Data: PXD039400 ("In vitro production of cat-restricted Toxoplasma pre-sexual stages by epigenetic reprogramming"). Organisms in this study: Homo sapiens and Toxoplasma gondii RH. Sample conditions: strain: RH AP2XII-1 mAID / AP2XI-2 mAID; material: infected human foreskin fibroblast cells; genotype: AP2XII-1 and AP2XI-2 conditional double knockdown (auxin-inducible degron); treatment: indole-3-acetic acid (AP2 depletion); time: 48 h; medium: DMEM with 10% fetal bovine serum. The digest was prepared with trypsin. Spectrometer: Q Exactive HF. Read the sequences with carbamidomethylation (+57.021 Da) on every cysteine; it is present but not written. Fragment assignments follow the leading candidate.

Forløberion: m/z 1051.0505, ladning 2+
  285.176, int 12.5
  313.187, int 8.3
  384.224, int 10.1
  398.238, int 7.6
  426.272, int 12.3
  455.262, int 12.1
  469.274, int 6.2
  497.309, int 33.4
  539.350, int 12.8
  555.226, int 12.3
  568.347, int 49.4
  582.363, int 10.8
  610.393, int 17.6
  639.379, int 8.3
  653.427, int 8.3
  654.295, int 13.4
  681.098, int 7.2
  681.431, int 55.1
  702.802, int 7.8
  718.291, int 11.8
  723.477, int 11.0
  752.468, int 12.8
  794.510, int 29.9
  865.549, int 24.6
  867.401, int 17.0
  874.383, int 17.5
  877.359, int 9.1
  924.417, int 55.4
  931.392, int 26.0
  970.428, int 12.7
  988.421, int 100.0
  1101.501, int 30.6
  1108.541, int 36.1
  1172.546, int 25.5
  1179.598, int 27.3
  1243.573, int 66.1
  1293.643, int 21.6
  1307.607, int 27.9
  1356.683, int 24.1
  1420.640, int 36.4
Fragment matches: {"y4": 555.226, "y5": 718.291, "y12^2+": 654.295, "b4": 313.187, "b5": 426.272, "b6": 497.309, "b7": 568.347, "b8": 681.431, "b9": 794.510, "b10": 865.549, "y7-64": 874.383, "y9-64": 988.421, "y10-64": 1101.501, "y11-64": 1172.546, "y12-64": 1243.573}
Best match: AAAVIAAILAALGGGYYM(ox)M(ox)NK, probability 90%
Elemental formula: C94H153N23O27S2
Calculated mass: 2100.0748 Da
Bond coverage: 9 of 20
Protein match: Putative transmembrane protein (BN1205_021340, B6KDS6)
Organism: Toxoplasma gondii
Observed mass: 2100.086 Da
Residues whose order the peaks leave open: A1-V4, A11-Y16, M18-K21